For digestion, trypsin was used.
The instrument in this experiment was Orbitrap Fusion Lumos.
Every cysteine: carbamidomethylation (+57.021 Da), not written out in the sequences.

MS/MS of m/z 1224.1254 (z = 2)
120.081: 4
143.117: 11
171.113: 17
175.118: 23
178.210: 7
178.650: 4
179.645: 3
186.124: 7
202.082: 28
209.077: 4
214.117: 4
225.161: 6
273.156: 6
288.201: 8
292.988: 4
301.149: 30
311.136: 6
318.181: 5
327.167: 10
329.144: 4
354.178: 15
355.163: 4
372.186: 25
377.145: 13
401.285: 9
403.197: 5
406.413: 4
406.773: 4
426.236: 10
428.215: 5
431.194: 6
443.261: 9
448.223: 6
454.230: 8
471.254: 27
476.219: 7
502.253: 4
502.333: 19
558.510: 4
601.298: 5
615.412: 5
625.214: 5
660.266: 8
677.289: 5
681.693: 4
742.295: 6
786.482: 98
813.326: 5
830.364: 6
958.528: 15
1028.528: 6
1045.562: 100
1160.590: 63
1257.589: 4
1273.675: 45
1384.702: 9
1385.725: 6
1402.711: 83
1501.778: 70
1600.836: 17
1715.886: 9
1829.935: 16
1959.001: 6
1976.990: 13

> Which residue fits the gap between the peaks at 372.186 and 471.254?
The gap is 99.068, which matches valine (V), residue mass 99.068.

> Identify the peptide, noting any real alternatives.
AVSNVFNDVVELDSGDGNITLLR (confidence 99%)

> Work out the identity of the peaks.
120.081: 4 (Imm-F)
143.117: 11 (a2)
171.113: 17 (b2)
175.118: 23 (y1)
178.210: 7 (?)
178.650: 4 (?)
179.645: 3 (?)
186.124: 7 (int NV-CO)
202.082: 28 (int SN)
209.077: 4 (?)
214.117: 4 (int NV)
225.161: 6 (?)
273.156: 6 (?)
288.201: 8 (y2)
292.988: 4 (?)
301.149: 30 (int VSN)
311.136: 6 (?)
318.181: 5 (?)
327.167: 10 (?)
329.144: 4 (int NDV)
354.178: 15 (b4-H2O)
355.163: 4 (b4-NH3)
372.186: 25 (b4)
377.145: 13 (int FND)
401.285: 9 (y3)
403.197: 5 (?)
406.413: 4 (?)
406.773: 4 (?)
426.236: 10 (?)
428.215: 5 (int NDVV)
431.194: 6 (?)
443.261: 9 (a5)
448.223: 6 (?)
454.230: 8 (b5-NH3)
471.254: 27 (b5)
476.219: 7 (?)
502.253: 4 (?)
502.333: 19 (y4)
558.510: 4 (?)
601.298: 5 (b6-NH3)
615.412: 5 (y5)
625.214: 5 (?)
660.266: 8 (?)
677.289: 5 (?)
681.693: 4 (?)
742.295: 6 (?)
786.482: 98 (y7)
813.326: 5 (?)
830.364: 6 (b8-NH3)
958.528: 15 (y9)
1028.528: 6 (y10-NH3)
1045.562: 100 (y10)
1160.590: 63 (y11)
1257.589: 4 (?)
1273.675: 45 (y12)
1384.702: 9 (?)
1385.725: 6 (?)
1402.711: 83 (?)
1501.778: 70 (y14)
1600.836: 17 (y15)
1715.886: 9 (y16)
1829.935: 16 (y17)
1959.001: 6 (y18-H2O)
1976.990: 13 (y18)

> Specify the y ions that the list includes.
y1, y2, y3, y4, y5, y7, y9, y10, y11, y12, y14, y15, y16, y17 and y18.

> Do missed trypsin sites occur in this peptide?
No missed cleavages.

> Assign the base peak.
The signal at m/z 1045.562 corresponds to y10, namely the last 10 residues (SGDGNITLLR), charge 1+.